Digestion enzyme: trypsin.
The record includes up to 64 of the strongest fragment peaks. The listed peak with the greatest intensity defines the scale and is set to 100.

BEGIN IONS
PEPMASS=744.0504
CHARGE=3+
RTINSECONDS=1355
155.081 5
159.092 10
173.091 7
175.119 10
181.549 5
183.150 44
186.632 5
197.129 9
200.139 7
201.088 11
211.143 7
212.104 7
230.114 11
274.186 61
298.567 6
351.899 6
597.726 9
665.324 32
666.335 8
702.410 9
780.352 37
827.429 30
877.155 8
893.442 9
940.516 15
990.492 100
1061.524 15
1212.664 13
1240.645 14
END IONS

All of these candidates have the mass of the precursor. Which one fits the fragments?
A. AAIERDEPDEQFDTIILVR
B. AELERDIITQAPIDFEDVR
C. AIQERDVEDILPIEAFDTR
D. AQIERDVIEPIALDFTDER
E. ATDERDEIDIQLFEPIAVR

Answer: B

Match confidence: 99%
Interpreted peaks: y1 = 175.119, y2 = 274.186, y5 = 665.324, y6 = 780.352, y7 = 893.442, y8 = 990.492, y9 = 1061.524, b2 = 201.088, b7 = 827.429, b8 = 940.516, b11 = 1240.645, a2 = 173.091, a11 = 1212.664, PI-CO internal = 183.150, PI internal = 211.143, TQ-H2O internal = 212.104, TQ internal = 230.114